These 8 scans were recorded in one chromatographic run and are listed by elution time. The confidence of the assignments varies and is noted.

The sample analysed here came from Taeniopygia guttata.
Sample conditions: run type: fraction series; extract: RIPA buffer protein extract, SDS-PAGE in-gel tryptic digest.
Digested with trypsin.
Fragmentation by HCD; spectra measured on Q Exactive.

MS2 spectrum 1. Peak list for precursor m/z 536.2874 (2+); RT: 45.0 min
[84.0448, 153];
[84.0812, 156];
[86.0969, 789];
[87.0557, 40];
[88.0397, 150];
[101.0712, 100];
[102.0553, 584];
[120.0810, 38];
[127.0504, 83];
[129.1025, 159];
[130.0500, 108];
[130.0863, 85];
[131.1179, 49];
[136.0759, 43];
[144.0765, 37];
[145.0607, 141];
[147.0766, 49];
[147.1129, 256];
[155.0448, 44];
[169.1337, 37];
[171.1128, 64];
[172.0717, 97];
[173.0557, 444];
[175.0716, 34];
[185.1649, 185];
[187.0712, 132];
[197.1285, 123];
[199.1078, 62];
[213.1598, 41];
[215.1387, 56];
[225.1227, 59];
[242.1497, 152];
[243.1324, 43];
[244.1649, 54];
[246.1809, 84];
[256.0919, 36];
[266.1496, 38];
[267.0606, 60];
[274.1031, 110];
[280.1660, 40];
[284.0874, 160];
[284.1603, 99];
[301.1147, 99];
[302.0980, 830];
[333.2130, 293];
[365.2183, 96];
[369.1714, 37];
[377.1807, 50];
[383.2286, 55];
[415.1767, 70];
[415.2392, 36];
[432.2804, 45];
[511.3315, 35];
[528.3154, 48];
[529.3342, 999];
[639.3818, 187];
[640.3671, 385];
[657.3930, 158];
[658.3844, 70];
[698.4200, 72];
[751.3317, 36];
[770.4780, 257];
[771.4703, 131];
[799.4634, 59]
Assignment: N[Deamidated]GEIQPVSVK
Certainty: confident, 98%
Peaks accounted for: 529.3342 (y(5)) | 302.0980 (b(3)) | 86.0969 (imm L/I) | 102.0553 (imm E) | 173.0557 (b(2)) | 640.3671 (y(6)-NH3) | 333.2130 (y(3)) | 770.4780 (y(7)) | 147.1129 (y(1)) | 639.3818 (y(6)-H2O) | 284.0874 (b(3)-H2O) | 129.1025 (y(1)-H2O) | 657.3930 (y(6)) | 84.0812 (imm K-NH3) | 84.0448 (imm E-H2O) | 242.1497 (int. IQ) | 88.0397 (a(1)) | 145.0607 (a(2)) | 187.0712 (int. GE) | 197.1285 (int. PV) | 274.1031 (a(3)) | 101.0712 (imm Q) | 284.1603 (int. PVS) | 130.0863 (y(1)-NH3) | 246.1809 (y(2)) | 225.1227 (int. EI-H2O) | 215.1387 (int. EI-CO) | 383.2286 (int. PVSV) | 432.2804 (y(4)) | 155.0448 (b(2)-H2O) | 243.1324 (int. EI) | 266.1496 (int. PVS-H2O) | 169.1337 (int. PV-CO)

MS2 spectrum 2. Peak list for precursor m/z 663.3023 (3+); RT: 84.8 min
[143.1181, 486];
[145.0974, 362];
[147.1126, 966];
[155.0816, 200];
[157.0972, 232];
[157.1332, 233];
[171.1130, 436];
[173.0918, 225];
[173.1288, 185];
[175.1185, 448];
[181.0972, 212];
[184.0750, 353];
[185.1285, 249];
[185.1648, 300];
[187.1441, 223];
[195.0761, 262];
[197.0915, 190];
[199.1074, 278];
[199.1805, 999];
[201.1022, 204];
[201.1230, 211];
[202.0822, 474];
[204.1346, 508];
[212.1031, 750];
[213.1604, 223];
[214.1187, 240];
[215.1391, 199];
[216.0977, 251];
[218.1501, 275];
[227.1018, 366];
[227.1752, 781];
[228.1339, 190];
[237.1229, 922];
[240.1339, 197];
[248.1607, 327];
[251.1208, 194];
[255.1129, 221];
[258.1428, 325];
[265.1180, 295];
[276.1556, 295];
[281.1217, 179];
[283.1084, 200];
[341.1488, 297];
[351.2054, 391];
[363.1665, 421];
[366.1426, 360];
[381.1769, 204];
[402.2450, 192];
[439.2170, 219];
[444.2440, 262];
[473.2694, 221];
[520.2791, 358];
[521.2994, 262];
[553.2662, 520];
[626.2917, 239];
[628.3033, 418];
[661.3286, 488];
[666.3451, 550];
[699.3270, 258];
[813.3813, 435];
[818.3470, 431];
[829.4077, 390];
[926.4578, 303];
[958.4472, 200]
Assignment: VAM[Oxidation]SHFEPNEYINYEK picked at isotope +1
Certainty: probable, 90%
Next best: VAMSH[Oxidation]FEPNEYINYEK picked at isotope +1 (unlikely, 10%)
Too few site-determining ions to place the modification firmly.
Peaks accounted for under the best match: 147.1126 (y(1)) | 666.3451 (y(5)) | 553.2662 (y(4)) | 143.1181 (a(2)) | 171.1130 (b(2)) | 818.3470 (b(7)) | 829.4077 (y(6)) | 258.1428 (y(2)-H2O) | 276.1556 (y(2)) | 439.2170 (y(3)) | 958.4472 (y(7))

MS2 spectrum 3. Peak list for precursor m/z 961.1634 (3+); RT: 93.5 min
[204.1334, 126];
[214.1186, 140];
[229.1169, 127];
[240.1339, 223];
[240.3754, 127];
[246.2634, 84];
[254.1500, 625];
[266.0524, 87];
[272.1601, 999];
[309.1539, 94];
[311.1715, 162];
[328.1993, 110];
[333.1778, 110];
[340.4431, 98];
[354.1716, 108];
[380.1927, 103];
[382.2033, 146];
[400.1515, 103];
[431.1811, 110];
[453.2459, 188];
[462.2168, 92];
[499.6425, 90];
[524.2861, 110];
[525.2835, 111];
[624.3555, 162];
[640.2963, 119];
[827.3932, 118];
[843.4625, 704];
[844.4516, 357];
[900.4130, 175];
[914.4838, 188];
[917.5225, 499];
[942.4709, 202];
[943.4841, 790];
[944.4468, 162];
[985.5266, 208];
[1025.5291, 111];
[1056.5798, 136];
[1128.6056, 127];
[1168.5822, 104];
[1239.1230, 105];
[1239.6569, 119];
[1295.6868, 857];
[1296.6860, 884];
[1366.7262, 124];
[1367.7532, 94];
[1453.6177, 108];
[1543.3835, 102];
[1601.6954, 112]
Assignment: LASMPAGGAVAVSAGGGSAAPAAAAAPAAAEEKK picked at isotope +3
Certainty: possible, 60%
Next best: something unlisted (possible, 40%)
Peaks accounted for: 272.1601 (b(3)) | 1296.6860 (y(14) 13C) | 1295.6868 (y(14)) | 843.4625 (y(8)) | 254.1500 (b(3)-H2O) | 240.1339 (int. AAP) | 985.5266 (y(10)) | 914.4838 (y(9)) | 453.2459 (int. PAGGAV) | 311.1715 (int. AAPA) | 214.1186 (int. AAA) | 1056.5798 (y(11)) | 1366.7262 (y(15)) | 1025.5291 (b(12))

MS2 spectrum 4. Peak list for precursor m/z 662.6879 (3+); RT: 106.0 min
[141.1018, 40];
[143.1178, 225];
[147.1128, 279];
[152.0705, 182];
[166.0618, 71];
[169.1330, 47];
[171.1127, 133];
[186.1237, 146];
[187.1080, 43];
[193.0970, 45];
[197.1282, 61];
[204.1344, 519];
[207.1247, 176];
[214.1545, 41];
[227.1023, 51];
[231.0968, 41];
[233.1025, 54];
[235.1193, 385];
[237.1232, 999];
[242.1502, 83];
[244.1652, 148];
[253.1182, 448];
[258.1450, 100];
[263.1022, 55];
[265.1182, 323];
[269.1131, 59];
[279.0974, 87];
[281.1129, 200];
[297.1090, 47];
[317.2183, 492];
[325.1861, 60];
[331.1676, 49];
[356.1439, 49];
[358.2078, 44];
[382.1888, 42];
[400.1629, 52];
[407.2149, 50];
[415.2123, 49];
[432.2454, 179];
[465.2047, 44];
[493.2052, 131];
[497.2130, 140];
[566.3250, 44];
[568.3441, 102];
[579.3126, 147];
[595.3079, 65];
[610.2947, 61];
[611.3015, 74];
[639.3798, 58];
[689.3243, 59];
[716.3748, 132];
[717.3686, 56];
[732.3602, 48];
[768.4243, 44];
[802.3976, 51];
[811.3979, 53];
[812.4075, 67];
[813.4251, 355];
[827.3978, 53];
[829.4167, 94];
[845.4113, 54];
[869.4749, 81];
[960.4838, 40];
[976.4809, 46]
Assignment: KEALEFEQYLNLRFGK picked at isotope +1
Certainty: unlikely, 25%
Next best: something unlisted (likely, 75%)
Peaks accounted for: 204.1344 (y(2)) | 147.1128 (y(1)) | 186.1237 (y(2)-H2O) | 258.1450 (b(2)) | 829.4167 (b(7)-H2O) | 415.2123 (b(7)-H2O(2+)) | 187.1080 (y(2)-NH3)

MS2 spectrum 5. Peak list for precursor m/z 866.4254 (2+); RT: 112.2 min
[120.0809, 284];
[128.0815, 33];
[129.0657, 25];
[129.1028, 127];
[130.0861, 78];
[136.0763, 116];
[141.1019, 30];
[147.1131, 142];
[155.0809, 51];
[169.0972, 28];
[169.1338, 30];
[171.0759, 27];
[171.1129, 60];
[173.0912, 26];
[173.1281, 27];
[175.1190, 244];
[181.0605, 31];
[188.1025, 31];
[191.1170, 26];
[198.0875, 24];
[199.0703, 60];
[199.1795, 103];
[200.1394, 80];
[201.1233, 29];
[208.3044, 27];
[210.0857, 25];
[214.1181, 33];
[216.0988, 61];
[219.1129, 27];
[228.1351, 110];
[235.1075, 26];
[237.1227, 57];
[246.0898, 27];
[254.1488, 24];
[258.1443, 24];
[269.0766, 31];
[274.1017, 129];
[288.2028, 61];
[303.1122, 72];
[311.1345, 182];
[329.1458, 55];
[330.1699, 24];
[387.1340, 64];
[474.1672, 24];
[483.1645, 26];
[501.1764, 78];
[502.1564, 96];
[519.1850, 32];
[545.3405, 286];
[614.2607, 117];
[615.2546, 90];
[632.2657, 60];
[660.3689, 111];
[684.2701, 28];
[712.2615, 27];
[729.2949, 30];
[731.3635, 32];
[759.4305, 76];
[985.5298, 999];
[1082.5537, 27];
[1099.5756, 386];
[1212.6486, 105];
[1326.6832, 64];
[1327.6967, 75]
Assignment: ESGMNLNPEVDGTVIR picked at isotope +1
Certainty: confident, 99%
Peaks accounted for: 985.5298 (y(9)) | 1099.5756 (y(10)) | 545.3405 (y(5)) | 175.1190 (y(1)) | 274.1017 (b(3)) | 614.2607 (b(6)-H2O) | 660.3689 (y(6)) | 228.1351 (int. NL) | 1212.6486 (y(11)) | 502.1564 (b(5)-NH3) | 615.2546 (b(6)-NH3) | 200.1394 (int. NL-CO) | 501.1764 (b(5)-H2O) | 759.4305 (y(7)) | 1327.6967 (y(12) 13C) | 303.1122 (int. GMN) | 387.1340 (b(4)-H2O) | 1326.6832 (y(12)) | 288.2028 (y(2)) | 199.0703 (b(2)-H2O) | 632.2657 (b(6)) | 519.1850 (b(5)) | 729.2949 (b(7)-NH3) | 201.1233 (int. TV) | 246.0898 (int. MN) | 173.1281 (int. TV-CO) | 1082.5537 (y(10)-NH3) | 258.1443 (int. GTV)

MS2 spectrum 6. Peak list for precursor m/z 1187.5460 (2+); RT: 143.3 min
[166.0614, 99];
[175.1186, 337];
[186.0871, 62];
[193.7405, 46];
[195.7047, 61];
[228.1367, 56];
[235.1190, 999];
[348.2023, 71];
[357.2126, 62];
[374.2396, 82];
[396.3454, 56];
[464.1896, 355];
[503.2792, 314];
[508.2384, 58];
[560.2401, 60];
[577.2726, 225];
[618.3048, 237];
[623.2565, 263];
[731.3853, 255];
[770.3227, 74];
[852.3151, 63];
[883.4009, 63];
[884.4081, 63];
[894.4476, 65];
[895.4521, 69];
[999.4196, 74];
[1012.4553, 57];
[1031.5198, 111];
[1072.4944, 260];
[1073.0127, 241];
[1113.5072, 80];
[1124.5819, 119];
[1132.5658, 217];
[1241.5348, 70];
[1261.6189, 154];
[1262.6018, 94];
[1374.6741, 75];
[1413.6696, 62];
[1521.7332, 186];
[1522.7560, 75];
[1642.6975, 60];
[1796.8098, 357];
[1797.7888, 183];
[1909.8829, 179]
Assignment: NDPHLC[Carbamidomethyl]DFIETHYLDEQVK picked at isotope +1
Certainty: confident, 99%
Peaks accounted for: 235.1190 (int. PH) | 1796.8098 (y(14)) | 464.1896 (b(4)) | 503.2792 (y(4)) | 623.2565 (int. PHLC[Carbamidomethyl]D) | 1072.4944 (y(17)(2+)) | 731.3853 (y(6)) | 618.3048 (y(5)) | 577.2726 (b(5)) | 1132.5658 (y(9)) | 1521.7332 (y(12)) | 1909.8829 (y(15)) | 1261.6189 (y(10)) | 1031.5198 (y(8)) | 374.2396 (y(3)) | 1374.6741 (y(11)) | 770.3227 (int. PHLC[Carbamidomethyl]DF) | 348.2023 (int. PHL) | 1241.5348 (b(10)) | 895.4521 (y(7) 13C) | 894.4476 (y(7)) | 852.3151 (b(7)) | 357.2126 (y(3)-NH3) | 1642.6975 (b(13)) | 560.2401 (b(5)-NH3)

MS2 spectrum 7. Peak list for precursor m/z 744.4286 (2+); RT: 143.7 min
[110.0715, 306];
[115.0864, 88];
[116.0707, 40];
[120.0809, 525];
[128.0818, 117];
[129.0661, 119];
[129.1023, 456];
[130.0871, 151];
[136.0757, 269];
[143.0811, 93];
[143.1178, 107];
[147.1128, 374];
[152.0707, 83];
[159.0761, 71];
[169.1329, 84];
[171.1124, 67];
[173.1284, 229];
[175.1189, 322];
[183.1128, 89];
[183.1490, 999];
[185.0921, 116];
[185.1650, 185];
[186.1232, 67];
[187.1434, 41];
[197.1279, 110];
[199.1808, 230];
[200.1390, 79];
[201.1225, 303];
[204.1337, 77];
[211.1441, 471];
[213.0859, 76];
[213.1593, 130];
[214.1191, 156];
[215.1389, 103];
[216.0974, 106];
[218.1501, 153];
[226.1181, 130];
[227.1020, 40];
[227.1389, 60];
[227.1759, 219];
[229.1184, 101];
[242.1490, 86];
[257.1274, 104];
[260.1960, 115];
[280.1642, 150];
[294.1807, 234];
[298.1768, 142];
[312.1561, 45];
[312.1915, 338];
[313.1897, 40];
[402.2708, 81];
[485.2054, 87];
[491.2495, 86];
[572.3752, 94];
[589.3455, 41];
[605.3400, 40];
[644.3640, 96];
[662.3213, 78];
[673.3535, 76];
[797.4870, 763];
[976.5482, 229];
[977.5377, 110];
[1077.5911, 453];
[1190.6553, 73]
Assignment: no reliable match

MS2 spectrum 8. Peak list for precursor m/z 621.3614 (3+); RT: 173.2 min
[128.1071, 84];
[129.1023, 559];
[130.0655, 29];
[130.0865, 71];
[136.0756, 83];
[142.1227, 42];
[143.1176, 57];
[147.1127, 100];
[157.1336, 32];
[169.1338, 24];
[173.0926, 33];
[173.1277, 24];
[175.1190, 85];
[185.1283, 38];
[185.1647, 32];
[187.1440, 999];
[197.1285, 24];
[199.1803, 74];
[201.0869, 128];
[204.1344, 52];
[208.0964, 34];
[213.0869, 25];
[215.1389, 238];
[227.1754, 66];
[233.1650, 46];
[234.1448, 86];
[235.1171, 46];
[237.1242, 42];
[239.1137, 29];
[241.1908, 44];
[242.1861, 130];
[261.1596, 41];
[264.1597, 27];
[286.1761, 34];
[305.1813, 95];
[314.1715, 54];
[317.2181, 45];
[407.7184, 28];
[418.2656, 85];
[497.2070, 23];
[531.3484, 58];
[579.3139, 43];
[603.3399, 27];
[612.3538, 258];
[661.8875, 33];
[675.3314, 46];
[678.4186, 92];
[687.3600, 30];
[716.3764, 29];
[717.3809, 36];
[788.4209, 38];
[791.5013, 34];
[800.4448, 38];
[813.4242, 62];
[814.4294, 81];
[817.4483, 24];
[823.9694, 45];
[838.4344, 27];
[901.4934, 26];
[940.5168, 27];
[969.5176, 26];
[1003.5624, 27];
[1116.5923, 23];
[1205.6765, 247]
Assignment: TLAELKPDTTLFIIASK picked at isotope +1
Certainty: confident, 99%
Peaks accounted for: 187.1440 (a(2)) | 129.1023 (y(1)-H2O) | 1205.6765 (y(11)) | 215.1389 (b(2)) | 242.1861 (int. LK) | 201.0869 (int. AE) | 147.1127 (y(1)) | 305.1813 (y(3)) | 678.4186 (y(6)) | 234.1448 (y(2)) | 418.2656 (y(4)) | 199.1803 (int. II-CO) | 130.0865 (y(1)-NH3) | 227.1754 (int. II) | 531.3484 (y(5)) | 314.1715 (int. LAE) | 675.3314 (int. PDTTLF) | 233.1650 (int. LF-CO) | 823.9694 (y(15)(2+)) | 261.1596 (int. LF) | 185.1283 (int. LA) | 286.1761 (b(3)) | 791.5013 (y(7)) | 173.0926 (int. AE-CO) | 157.1336 (int. LA-CO) | 603.3399 (y(11)(2+)) | 969.5176 (b(9)) | 213.0869 (int. PD) | 197.1285 (b(2)-H2O)